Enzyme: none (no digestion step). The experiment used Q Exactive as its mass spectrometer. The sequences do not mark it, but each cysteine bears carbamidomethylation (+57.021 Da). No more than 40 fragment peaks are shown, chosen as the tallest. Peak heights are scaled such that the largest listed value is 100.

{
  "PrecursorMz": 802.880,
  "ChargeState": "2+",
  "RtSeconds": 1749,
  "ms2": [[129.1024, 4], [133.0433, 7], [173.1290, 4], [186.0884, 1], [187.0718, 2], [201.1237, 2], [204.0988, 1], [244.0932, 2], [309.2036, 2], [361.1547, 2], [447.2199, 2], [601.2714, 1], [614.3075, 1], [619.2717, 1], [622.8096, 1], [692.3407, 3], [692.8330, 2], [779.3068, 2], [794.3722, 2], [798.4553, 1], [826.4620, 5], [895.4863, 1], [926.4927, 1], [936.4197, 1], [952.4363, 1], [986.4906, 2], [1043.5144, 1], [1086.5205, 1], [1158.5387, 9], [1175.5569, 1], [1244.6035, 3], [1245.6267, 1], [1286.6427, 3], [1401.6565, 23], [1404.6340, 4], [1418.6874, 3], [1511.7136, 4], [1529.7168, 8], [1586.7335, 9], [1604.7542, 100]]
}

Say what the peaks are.
  133.0433 immonium C(cam)
  173.1290 a(2)
  186.0884 y(2)-H2O
  187.0718 y(2)-NH3
  201.1237 b(2)
  204.0988 y(2)
  361.1547 b(3)
  447.2199 y(4)
  614.3075 b(5)
  619.2717 y(6)
  622.8096 y(11)²⁺
  692.3407 b(12)-H2O²⁺
  692.8330 b(12)-NH3²⁺
  779.3068 y(7)
  794.3722 parent-NH3²⁺
  826.4620 b(7)
  986.4906 b(8)
  1043.5144 b(9)
  1158.5387 b(10)
  1244.6035 y(11)
  1286.6427 b(11)
  1401.6565 b(12)
  1404.6340 y(12)
  1511.7136 b(13)-H2O
  1529.7168 b(13)
  1604.7542 parent

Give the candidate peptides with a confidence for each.
SLCPRLVCGDKDQG [99%]

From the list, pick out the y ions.
y2, y4, y6, y7, y11 and y12.